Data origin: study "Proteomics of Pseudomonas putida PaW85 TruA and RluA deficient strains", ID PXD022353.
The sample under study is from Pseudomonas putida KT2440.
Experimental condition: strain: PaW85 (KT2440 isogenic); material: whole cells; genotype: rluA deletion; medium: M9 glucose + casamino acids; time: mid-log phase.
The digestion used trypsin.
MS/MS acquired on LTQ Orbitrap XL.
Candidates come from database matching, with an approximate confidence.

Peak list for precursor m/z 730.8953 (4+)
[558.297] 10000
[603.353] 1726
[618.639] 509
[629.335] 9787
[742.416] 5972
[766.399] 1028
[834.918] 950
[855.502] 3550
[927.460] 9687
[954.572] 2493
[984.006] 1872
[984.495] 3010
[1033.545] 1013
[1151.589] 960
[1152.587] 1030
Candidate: ANPNLDKGSHIVVSSYNGIVLLAGQTPR 0.60
Observed mass: 2919.552 Da
Peaks accounted for: {"558.297": "y5", "629.335": "y6", "927.460": "b18²⁺", "742.416": "y7", "855.502": "y8", "954.572": "y9", "984.006": "b19²⁺", "1033.545": "b20²⁺", "618.639": "b18³⁺"}